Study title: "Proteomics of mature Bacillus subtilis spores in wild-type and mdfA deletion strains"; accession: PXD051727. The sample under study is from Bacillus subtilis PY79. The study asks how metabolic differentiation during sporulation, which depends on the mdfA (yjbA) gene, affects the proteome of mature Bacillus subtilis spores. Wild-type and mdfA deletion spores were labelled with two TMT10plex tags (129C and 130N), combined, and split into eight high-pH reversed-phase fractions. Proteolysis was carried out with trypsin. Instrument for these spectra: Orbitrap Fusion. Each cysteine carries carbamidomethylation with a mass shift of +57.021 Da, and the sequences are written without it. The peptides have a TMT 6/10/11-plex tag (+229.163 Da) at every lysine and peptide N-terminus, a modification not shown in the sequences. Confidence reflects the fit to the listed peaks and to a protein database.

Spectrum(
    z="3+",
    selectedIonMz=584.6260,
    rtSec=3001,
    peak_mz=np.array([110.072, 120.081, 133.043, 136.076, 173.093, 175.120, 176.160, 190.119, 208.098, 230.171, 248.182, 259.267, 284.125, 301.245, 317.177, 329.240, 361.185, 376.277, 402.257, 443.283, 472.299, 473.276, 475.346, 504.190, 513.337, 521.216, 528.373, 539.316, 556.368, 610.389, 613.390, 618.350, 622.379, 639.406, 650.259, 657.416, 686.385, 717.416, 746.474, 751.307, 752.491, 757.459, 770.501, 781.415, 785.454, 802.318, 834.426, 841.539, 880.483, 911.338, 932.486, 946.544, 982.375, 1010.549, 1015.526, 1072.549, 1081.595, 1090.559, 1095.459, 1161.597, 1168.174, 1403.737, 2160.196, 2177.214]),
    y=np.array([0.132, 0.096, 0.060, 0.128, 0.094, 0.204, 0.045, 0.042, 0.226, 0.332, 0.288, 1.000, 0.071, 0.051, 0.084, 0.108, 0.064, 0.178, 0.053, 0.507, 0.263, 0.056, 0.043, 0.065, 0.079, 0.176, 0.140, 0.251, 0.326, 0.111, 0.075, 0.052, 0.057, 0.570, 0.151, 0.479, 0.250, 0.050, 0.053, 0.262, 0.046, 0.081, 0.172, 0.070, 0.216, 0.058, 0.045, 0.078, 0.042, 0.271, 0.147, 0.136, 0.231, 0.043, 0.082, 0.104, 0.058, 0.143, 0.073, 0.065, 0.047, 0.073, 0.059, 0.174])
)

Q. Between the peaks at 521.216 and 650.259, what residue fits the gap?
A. Gap of 129.043 observed, consistent with residue mass 129.043 for glutamate (E).

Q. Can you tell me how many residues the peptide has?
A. 13 residues in total.

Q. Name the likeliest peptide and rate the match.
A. VNITLACTECGER - confident, 99%

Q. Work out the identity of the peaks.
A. Imm-C(cam) 133.043; y1 175.120; whole tag 230.171; a1 301.245; b1 329.240; y3 361.185; b2 443.283; y4-17 504.190; y4 521.216; a3 528.373; b3 556.368; b4-18 639.406; y5 650.259; b4 657.416; y6 751.307; b5-18 752.491; b5 770.501; b6 841.539; y7 911.338; y8 982.375; y9 1095.459